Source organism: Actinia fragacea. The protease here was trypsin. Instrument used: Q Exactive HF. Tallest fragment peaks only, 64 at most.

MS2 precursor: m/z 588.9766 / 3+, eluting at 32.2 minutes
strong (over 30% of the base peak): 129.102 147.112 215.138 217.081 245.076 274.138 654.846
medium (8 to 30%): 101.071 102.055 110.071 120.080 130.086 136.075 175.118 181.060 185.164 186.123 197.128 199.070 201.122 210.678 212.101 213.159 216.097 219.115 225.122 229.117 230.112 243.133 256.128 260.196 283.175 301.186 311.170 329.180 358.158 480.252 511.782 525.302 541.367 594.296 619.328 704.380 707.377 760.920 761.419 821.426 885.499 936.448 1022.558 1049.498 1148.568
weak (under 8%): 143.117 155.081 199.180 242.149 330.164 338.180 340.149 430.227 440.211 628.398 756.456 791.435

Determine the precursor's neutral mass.
The calculation (m/z − 1.00728) × 3 returns 1763.908 Da.

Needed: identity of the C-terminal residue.
Lysine, symbol K.

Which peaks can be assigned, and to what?
y1	147.112
y2	260.196
y5	541.367
y6	628.398
y7	756.456
y8	885.499
y9	1022.558
y9(2+)	511.782
y11(2+)	619.328
y12(2+)	654.846
y13(2+)	704.380
y14(2+)	760.920
b2	245.076
b3	358.158
y1-H2O	129.102
y1-NH3	130.086
b3-H2O	340.149
a2	217.081
a3	330.164
int. LV-CO	185.164
int. LV	213.159
int. EL-CO	215.138
int. SQ	216.097
int. EL-H2O	225.122
int. EL	243.133
int. SPA	256.128
imm. Q	101.071
imm. E	102.055
imm. H	110.071
y14(2+) iso1	761.419

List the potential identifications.
DELVASQHEQSPAIIK, probability 0.99

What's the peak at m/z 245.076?
The annotation at m/z 245.076 is b2, which stands for the first 2 residues (DE), charge 1+.